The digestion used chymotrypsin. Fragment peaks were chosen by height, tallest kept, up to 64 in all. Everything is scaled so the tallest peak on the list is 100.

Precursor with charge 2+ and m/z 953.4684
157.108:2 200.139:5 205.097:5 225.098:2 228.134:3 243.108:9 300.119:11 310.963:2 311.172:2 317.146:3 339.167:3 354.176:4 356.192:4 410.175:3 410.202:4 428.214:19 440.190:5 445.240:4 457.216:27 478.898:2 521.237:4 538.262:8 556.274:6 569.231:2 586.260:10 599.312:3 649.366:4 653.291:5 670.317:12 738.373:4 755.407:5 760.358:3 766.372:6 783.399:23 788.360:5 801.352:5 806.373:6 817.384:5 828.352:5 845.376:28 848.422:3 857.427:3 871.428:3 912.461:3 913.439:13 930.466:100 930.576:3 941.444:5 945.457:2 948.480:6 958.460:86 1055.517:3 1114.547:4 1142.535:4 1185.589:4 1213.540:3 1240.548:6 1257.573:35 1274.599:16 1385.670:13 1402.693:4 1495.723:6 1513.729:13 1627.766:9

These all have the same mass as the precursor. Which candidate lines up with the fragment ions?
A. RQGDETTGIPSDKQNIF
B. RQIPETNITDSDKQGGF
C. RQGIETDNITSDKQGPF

A
Matches among the b and y ions: 13 for A, 0 for B and 0 for C.

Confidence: 99%
What each peak is:
  649.366 y5+
  948.480 y8+
  457.216 b4+
  586.260 b5+
  788.360 b7+
  845.376 b8+
  958.460 b9+
  1055.517 b10+
  1142.535 b11+
  1257.573 b12+
  1385.670 b13+
  1513.729 b14+
  1627.766 b15+
  930.466 y8-H2O+
  440.190 b4-NH3+
  569.231 b5-NH3+
  828.352 b8-NH3+
  1240.548 b12-NH3+
  1495.723 b14-H2O+
  760.358 a7+
  817.384 a8+
  1114.547 a11+
  200.139 internal NI-CO
  228.134 internal NI
  243.108 internal QN
  300.119 internal PSD
  356.192 internal QNI
  428.214 internal PSDK
  556.274 internal PSDKQ
  670.317 internal PSDKQN